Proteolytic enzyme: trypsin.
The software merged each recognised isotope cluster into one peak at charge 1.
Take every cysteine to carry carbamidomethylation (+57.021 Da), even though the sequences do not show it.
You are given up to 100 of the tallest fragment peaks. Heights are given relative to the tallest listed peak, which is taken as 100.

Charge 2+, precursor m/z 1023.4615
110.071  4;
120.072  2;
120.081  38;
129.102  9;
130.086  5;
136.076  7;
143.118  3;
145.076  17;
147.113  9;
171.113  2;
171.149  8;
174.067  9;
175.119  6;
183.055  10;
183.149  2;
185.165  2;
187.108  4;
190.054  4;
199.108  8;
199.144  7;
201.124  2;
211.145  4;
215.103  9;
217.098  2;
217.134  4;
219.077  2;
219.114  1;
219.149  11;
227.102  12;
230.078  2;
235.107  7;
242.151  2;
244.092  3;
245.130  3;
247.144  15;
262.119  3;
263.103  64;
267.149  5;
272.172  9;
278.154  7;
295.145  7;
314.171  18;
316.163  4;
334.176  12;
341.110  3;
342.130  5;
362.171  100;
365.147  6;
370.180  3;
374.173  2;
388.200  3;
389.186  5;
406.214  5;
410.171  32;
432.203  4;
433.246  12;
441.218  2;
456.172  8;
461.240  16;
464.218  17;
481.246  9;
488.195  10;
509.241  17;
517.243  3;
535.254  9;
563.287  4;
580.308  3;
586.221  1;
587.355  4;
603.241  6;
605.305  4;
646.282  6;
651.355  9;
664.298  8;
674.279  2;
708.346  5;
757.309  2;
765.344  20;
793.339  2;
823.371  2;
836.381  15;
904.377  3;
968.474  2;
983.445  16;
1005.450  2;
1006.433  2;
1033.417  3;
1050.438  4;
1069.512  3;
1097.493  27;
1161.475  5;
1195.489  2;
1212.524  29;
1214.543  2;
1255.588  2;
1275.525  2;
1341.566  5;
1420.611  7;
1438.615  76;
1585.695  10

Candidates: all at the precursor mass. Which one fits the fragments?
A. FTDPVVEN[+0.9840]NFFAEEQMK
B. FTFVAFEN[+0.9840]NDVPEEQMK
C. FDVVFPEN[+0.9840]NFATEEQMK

The answer is C, FDVVFPEN[+0.9840]NFATEEQMK. Count of matched b and y ions: 6 for A, 5 for B and 17 for C.

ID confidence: strong, 95%
Peaks accounted for: {"362.171": "b3", "1438.615": "y12", "263.103": "b2", "120.081": "imm. F", "1212.524": "y10", "1097.493": "y9", "765.344": "y6", "314.171": "internal DVV", "461.240": "b4", "983.445": "y8", "247.144": "internal VF", "836.381": "y7", "433.246": "a4", "227.102": "internal PE", "334.176": "a3", "219.149": "internal VF-CO", "1585.695": "y13", "129.102": "y1-H2O", "535.254": "y4", "147.113": "y1", "215.103": "internal DV", "456.172": "internal PEN[+0.9840]N", "171.149": "internal VV-CO", "199.108": "internal PE-CO", "664.298": "y5", "199.144": "internal VV", "235.107": "a2", "278.154": "y2", "1420.611": "y12-H2O", "603.241": "internal PEN[+0.9840]NF", "646.282": "y5-H2O", "406.214": "y3", "130.086": "y1-NH3", "1341.566": "y11", "389.186": "y3-NH3", "342.130": "internal PEN[+0.9840]", "217.134": "internal FP-CO", "187.108": "internal DV-CO", "262.119": "internal NF", "388.200": "y3-H2O", "245.130": "internal FP", "517.243": "y4-H2O", "674.279": "internal PEN[+0.9840]NFA", "1195.489": "y10-NH3", "230.078": "internal N[+0.9840]N", "793.339": "y13^2", "374.173": "internal FPE", "219.114": "internal FA"}